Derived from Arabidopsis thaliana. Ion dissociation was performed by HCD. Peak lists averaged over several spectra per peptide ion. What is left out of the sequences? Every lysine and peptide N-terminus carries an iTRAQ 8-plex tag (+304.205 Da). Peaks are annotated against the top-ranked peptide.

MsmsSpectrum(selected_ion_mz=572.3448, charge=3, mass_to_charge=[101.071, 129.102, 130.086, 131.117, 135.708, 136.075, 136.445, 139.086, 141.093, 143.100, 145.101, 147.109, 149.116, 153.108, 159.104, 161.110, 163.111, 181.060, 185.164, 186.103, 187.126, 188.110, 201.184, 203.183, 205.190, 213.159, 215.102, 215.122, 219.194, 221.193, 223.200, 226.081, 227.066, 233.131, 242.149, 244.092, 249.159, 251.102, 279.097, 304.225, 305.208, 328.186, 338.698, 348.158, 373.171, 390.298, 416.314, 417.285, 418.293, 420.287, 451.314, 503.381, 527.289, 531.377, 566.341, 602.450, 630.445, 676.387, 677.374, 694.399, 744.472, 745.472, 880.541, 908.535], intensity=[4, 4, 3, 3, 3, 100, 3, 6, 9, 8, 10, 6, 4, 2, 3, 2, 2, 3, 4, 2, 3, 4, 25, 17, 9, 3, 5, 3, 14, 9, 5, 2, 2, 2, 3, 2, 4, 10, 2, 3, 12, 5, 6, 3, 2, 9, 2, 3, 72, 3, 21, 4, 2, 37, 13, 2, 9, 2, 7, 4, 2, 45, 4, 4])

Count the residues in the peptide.
The peptide has 9 residues.

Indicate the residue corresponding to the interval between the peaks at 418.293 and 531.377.
The gap amounts to 113.084; the matching residue is leucine or isoleucine (L/I) at residue mass 113.084.

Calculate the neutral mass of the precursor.
In daltons, 1714.013, from (m/z − 1.00728) × 3.

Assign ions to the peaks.
101.071 = immonium Q | 136.075 = immonium Y | 185.164 = int LV-CO | 213.159 = int LV | 215.102 = int VD | 242.149 = int LQ | 244.092 = int QD | 251.102 = int DY-CO | 279.097 = int DY | 305.208 = intact tag | 328.186 = int LVD | 338.698 = y3-H2O^2 | 390.298 = a1 | 418.293 = b1 | 451.314 = y1 | 503.381 = a2 | 531.377 = b2 | 566.341 = y2 | 602.450 = a3 | 630.445 = b3 | 676.387 = y3-H2O | 677.374 = y3-NH3 | 694.399 = y3 | 745.472 = b4 | 880.541 = a5 | 908.535 = b5

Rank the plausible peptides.
ILVDYLQDK 99%

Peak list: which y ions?
y1, y2 and y3.